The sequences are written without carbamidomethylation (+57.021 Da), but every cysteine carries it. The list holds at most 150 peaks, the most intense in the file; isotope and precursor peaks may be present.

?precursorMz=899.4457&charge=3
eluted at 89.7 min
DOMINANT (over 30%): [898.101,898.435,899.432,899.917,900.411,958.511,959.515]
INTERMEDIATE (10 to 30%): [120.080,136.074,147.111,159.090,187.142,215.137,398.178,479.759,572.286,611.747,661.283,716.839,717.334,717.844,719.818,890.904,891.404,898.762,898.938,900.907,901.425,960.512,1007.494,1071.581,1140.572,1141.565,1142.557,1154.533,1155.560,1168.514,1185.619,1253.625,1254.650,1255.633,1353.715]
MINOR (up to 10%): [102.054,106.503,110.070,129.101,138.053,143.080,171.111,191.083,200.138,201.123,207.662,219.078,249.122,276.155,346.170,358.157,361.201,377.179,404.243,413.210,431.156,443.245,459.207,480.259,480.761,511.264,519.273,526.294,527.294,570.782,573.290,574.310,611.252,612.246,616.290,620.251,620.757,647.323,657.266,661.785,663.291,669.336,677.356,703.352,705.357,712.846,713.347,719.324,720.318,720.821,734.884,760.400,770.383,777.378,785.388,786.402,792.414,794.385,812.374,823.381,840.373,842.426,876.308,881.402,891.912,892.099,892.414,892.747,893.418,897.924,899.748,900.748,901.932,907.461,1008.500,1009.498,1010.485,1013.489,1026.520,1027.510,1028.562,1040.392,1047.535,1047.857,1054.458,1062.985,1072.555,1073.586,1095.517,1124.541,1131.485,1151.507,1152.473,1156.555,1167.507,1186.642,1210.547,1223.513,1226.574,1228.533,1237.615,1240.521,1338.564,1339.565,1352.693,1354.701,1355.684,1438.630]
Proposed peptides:
  TLIDEPTEVDDPWNLPTLQDSGIK: probable
Formula: C119H186N28O43; Theoretical neutral mass: 2695.3229 Da; Error: -2.8 ppm; Backbone bonds with an ion: 12 of 23; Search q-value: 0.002; Taxon: Homo sapiens; Precursor neutral mass: 2695.315 Da; Specificity: one end was not made by the enzyme; Order not fixed by the main ion series: T1-L2, I3-D4, E8-D11, P12-N14, P16-L18, S21-I23
Fragment assignments: {"958.511": "y9", "959.515": "y9 13C", "899.432": "prec^3+", "479.759": "y9^2+", "215.137": "b2", "398.178": "internal-PWN", "159.090": "imm W", "960.512": "y9 13C2", "187.142": "a2", "147.111": "y1", "572.286": "b5", "1071.581": "y10", "1353.715": "y12-18", "657.266": "internal-PTEVDD", "1354.701": "y12-17", "1228.533": "b11", "129.101": "y1-18", "669.336": "b6", "480.259": "y9^2+ 13C", "443.245": "b4", "734.884": "y13^2+", "677.356": "y12-18^2+", "770.383": "b7", "511.264": "internal-PWNL", "519.273": "y5", "1210.547": "b11-18", "1095.517": "b10-18", "404.243": "y4", "647.323": "y6", "573.290": "b5 13C", "358.157": "internal-IDE", "480.761": "y9^2+ 13C2", "102.054": "imm E"}

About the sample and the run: Sampled organism(s): Homo sapiens. Recorded for this sample: material: tracheal aspirate; clinical group: intubated premature infant with lung injury. Digestion of the proteins employed trypsin. Note that the data were acquired on Q Exactive with HCD fragmentation.